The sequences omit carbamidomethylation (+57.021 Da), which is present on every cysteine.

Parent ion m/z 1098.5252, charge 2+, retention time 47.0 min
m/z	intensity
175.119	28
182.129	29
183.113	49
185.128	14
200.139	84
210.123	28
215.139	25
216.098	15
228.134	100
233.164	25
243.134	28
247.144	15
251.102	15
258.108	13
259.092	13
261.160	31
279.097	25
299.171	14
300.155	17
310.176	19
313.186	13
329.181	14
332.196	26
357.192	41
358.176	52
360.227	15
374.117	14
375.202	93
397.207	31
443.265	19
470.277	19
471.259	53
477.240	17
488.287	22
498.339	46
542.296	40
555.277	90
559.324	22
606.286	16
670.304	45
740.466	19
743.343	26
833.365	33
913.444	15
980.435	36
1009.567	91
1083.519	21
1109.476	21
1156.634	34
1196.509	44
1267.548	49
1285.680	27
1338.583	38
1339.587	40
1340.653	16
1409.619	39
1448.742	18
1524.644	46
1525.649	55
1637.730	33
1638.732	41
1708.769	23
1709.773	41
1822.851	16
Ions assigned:
mz,ion
310.18,y2 +YK
397.21,y3 +S
555.28,y5 +GT
670.30,y6 +D
833.37,y7 +Y
980.44,y8 +F
1109.48,y9 +E
1196.51,y10 +S
1267.55,y11 +A
1338.58,y12 +A
1409.62,y13 +A
1524.64,y14 +D
1637.73,y15 +L
1708.77,y16 +A
228.13,b2 +QV
375.20,b3 +F
488.29,b4 +L
559.32,b5 +A
210.12,b2-H2O
357.19,b3-H2O
358.18,b3-NH3
470.28,b4-H2O
471.26,b4-NH3
542.30,b5-NH3
200.14,a2
185.13,LA internal
233.16,FL-CO internal
247.14,VF internal
251.10,SY internal
258.11,DAA internal
261.16,FL internal
279.10,YD internal
300.16,ALD internal
332.20,FLA internal
360.23,VFL internal
1339.59,y12 isotope
1525.65,y14 isotope
1638.73,y15 isotope
1709.77,y16 isotope
Rank 1: QVFLALDAAASEFYDGTSYK (99%)
PTMs: none; Chemical formula: C101H146N22O33; Error: -2.9 ppm; Matched intensity: 70%; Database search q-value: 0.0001; Source protein: Enolase (eno, B5Y9E0); Residues: 240-259; Species: Coprothermobacter proteolyticus; Observed mass: 2195.036 Da

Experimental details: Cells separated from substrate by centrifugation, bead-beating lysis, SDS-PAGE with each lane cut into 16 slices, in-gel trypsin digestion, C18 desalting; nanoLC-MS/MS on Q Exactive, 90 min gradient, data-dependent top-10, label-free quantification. Sample details: organism: SEM1b microbial consortium (Ruminiclostridium thermocellum, Coprothermobacter proteolyticus, Methanothermobacter thermautotrophicus and others); material: cells from culture; medium: spruce cellulose medium; time: 18 h. Digested with trypsin. MS instrument: Q Exactive | fragmentation: HCD.